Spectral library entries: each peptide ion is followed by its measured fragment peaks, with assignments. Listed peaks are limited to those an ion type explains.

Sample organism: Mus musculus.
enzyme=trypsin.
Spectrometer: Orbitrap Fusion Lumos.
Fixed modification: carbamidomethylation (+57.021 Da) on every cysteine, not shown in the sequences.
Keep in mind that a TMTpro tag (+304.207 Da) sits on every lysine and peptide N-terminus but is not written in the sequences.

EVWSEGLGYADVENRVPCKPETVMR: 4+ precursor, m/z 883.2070
picco 1421.7562: 25 (y9)
picco 1298.1896: 10 (y20++)
picco 1213.6250: 100 (y18++ isotope)
picco 1213.1250: 48 (y18++)
picco 1204.6049: 11 (y18-NH3++)
picco 1163.6263: 18 (b8 isotope)
picco 1162.6221: 15 (b8)
picco 1103.5829: 48 (b17++)
picco 1103.0903: 32 (y16++)
picco 1095.0693: 11 (b17-NH3++)
picco 1067.5664: 11 (y15++)
picco 1059.0554: 10 (y15-NH3++)
picco 1010.0555: 44 (y14++)
picco 992.5049: 63 (b6)
picco 935.4883: 19 (b5)
picco 933.5040: 13 (b19+++)
picco 895.9905: 28 (y12++)
picco 806.4425: 33 (b4)
picco 788.4298: 26 (b4-H2O)
picco 732.3716: 29 (y6)
picco 719.4078: 58 (b3)
picco 711.3834: 25 (y9++)
picco 691.4130: 16 (a3)
picco 690.4005: 10 (int. PCK)
picco 674.0388: 27 (y14+++ isotope)
picco 673.7051: 17 (y14+++)
picco 533.3271: 97 (b2)
picco 506.2821: 29 (y4)
picco 505.3320: 16 (a2)
picco 434.2593: 90 (b1)
picco 305.2163: 25 (tag ion)
picco 274.1053: 20 (int. SEG)
picco 175.1200: 70 (y1)
picco 159.0918: 61 (immonium W)
picco 136.0762: 57 (immonium Y)
picco 102.0555: 26 (immonium E)
Confidence: firm

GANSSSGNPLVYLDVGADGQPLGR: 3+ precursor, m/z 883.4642
picco 1459.7548: 7 (y14)
picco 1360.6908: 24 (y13)
picco 1197.6355: 18 (y12)
picco 1189.6205: 7 (b10)
picco 1084.5475: 29 (y11)
picco 979.4819: 100 (b8)
picco 969.5146: 21 (y10)
picco 962.4531: 15 (b8-NH3)
picco 951.4907: 9 (y10-H2O)
picco 870.4448: 43 (y9)
picco 865.4379: 23 (b7)
picco 847.4235: 11 (b7-H2O)
picco 813.4205: 11 (y8)
picco 808.4118: 6 (b6)
picco 742.3907: 13 (y7)
picco 721.3853: 21 (b5)
picco 703.3743: 10 (b5-H2O)
picco 634.3481: 17 (b4)
picco 627.3595: 57 (y6)
picco 547.3195: 17 (b3)
picco 442.2809: 26 (y4)
picco 433.2792: 7 (b2)
picco 425.2550: 8 (y4-NH3)
picco 362.2364: 7 (b1)
picco 310.2121: 8 (int. PLV)
picco 305.2149: 6 (tag ion)
picco 259.1045: 12 (int. SGN)
picco 241.0948: 5 (int. SGN-H2O)
picco 232.1422: 8 (y2)
picco 215.1152: 7 (y2-NH3)
picco 211.1442: 28 (int. PL)
picco 183.1500: 33 (int. PL-CO)
picco 175.1194: 10 (y1)
picco 136.0768: 23 (immonium Y)
Confidence: firm